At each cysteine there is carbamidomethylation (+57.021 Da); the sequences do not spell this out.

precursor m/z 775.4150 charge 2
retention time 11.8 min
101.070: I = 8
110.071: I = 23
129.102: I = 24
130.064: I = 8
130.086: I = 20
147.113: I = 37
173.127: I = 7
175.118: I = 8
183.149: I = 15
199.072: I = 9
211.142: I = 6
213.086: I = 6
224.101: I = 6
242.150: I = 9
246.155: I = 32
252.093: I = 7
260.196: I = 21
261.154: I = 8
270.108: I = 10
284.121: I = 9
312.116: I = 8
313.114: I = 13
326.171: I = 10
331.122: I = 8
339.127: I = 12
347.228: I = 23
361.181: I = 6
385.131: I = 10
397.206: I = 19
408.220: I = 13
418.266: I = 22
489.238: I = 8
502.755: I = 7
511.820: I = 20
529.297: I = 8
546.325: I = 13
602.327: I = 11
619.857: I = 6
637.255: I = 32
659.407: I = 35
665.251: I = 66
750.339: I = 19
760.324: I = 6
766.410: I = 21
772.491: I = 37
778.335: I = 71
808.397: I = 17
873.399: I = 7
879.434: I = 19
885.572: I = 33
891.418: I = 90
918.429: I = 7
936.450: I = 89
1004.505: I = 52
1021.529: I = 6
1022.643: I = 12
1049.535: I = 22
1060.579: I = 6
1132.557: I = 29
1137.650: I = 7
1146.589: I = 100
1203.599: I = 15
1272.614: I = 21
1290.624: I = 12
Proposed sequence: [-17.0265]-QAETDHLILQASLK [0.99]
Modified residues: cyclisation to pyroglutamate on the N-terminus
Formula: C68H112N18O23
Precursor mass error: +0.4 ppm
Cleavages seen: 11 of 13
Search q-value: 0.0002
Measured neutral mass: 1548.815 Da
Residues the ladder does not order: Q1-E3
Assignments:
  147.113 y1
  260.196 y2
  347.228 y3
  418.266 y4
  546.325 y5
  659.407 y6
  772.491 y7
  885.572 y8
  511.820 y9^2+
  1137.650 y10
  619.857 y11^2+
  312.116 b3
  665.251 b6
  778.335 b7
  891.418 b8
  1004.505 b9
  502.755 b9^2+
  1132.557 b10
  1203.599 b11
  1290.624 b12
  129.102 y1-H2O
  130.086 y1-NH3
  529.297 y5-NH3
  760.324 b7-H2O
  873.399 b8-H2O
  1272.614 b12-H2O
  284.121 a3
  637.255 a6
  750.339 a7
  766.410 prec-H2O^2+
  242.150 internal LQ
  101.070 Q immonium
  110.071 H immonium

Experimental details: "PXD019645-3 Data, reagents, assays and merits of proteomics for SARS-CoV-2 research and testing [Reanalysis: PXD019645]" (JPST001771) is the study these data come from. Recorded for this sample: material: cells. The peptides come from proteins digested with trypsin. The data come from Orbitrap Fusion Lumos.